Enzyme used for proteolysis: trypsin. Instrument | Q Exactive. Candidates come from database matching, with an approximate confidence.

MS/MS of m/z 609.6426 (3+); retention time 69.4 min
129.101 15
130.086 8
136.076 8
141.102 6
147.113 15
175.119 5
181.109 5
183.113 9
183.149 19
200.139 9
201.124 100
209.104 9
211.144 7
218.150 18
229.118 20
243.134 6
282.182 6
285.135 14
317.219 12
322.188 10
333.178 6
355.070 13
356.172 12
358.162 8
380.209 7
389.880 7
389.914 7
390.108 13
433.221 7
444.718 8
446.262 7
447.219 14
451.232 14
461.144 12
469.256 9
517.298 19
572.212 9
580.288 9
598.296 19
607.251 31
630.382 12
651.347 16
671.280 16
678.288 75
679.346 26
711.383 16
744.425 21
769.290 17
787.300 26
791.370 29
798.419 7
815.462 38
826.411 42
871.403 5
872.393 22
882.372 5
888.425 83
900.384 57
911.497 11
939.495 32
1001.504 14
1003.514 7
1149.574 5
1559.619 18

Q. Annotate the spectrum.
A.
201.124 a2
888.425 y8
678.288 y6
826.411 b7
939.495 b8
607.251 y5
791.370 y7
679.346 b6
229.118 b2
183.149 int. LP-CO
218.150 y2
651.347 a6
671.280 int. PLAC[Carbamidomethyl]ND
129.101 y1-H2O
147.113 y1
447.219 y4
1001.504 y9
285.135 int. HF
451.232 int. ELAH
390.108 int. C[Carbamidomethyl]ND
461.144 int. AC[Carbamidomethyl]ND
356.172 int. AHF
911.497 a8
322.188 int. LAH
200.139 y2-H2O
469.256 int. LAHF
209.104 int. AH
130.086 y1-NH3
358.162 b3
444.718 y8(2+)
211.144 int. LP
798.419 a7
243.134 int. LE
333.178 y3
282.182 int. PLA
181.109 int. AH-CO
871.403 y8-NH3

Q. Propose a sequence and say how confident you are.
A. DLELAHFLPLAC[Carbamidomethyl]NDAK
Estimated confidence: near certain, 99%
Alternative assignments: none found
Another precursor seems to contribute: DGDFHTNLLANLAEGLK (3+), giving y3 317.219, y4 446.262, y5 517.298, b5 572.212, y6 630.382, y7 744.425, b7 787.300, y8 815.462, b8 900.384